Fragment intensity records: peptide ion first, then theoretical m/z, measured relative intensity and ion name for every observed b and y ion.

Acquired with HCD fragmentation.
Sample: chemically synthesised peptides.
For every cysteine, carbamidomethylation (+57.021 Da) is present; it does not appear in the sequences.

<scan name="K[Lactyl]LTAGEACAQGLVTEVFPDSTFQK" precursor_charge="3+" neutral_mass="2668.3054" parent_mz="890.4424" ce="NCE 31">
<mzs>147.113 314.207 411.703 415.255 422.240 486.292 610.320 636.816 672.356 699.351 743.393 822.399 903.424 969.468 1030.504 1064.007 1068.536 1074.020 1159.541 1197.579 1298.626 1397.695</mzs>
<intensities>3 22 9 18 17 11 43 6 15 18 7 100 16 62 4 2 43 4 9 16 17 14</intensities>
<ann>"y1" "b2" "y7²⁺" "b3" "y3" "b4" "y5" "b12²⁺" "b6" "y12²⁺" "b7" "y7" "b8" "y8" "b19²⁺" "y19²⁺" "y9" "b20²⁺" "b11" "y10" "y11" "y12"</ann>
</scan>

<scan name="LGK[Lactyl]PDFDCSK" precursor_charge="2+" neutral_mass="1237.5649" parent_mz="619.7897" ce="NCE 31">
<mzs>147.113 171.113 234.145 371.229 468.282 546.737 563.248 1068.467 1125.488</mzs>
<intensities>30 12 7 100 1 2 27 2 3</intensities>
<ann>"y1" "b2" "y2" "b3" "b4" "b9²⁺" "y9²⁺" "y8" "y9"</ann>
</scan>

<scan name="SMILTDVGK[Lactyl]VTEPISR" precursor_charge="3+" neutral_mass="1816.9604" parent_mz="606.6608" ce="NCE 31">
<mzs>175.119 219.080 236.648 262.151 332.164 375.235 445.248 472.288 509.268 529.796 546.296 601.330 609.326 661.323 687.367 702.378 760.391 800.451 801.446 817.412 1017.529 1058.584 1116.597 1157.652 1272.679 1373.727</mzs>
<intensities>29 52 13 12 35 6 15 100 5 2 4 21 1 6 1 80 9 1 53 3 8 15 1 1 4 4</intensities>
<ann>"y1" "b2" "y4²⁺" "y2" "b3" "y3" "b4" "y4" "b9²⁺" "y9²⁺" "b5" "y5" "b11²⁺" "b6" "y12²⁺" "y6" "b7" "y14²⁺" "y7" "b8" "b9" "y9" "b10" "y10" "y11" "y12"</ann>
</scan>

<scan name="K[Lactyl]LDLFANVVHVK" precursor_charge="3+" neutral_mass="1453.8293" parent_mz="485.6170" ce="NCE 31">
<mzs>147.113 192.124 241.658 246.181 291.192 314.207 345.197 348.214 380.716 383.240 383.732 429.234 437.737 457.266 482.309 513.808 542.318 571.322 581.377 605.335 627.864 654.869 689.387 695.420 760.424 766.457 874.467 913.525 973.535 1072.604 1141.636</mzs>
<intensities>29 2 3 24 11 32 7 14 2 58 6 100 1 8 89 5 66 3 44 1 2 1 42 61 15 39 9 10 2 1 1</intensities>
<ann>"y1" "y3²⁺" "y4²⁺" "y2" "y5²⁺" "b2" "b5²⁺" "y6²⁺" "b6²⁺" "y3" "y7²⁺" "b3" "b7²⁺" "y8²⁺" "y4" "y9²⁺" "b4" "y10²⁺" "y5" "b10²⁺" "y11²⁺" "b11²⁺" "b5" "y6" "b6" "y7" "b7" "y8" "b8" "b9" "y10"</ann>
</scan>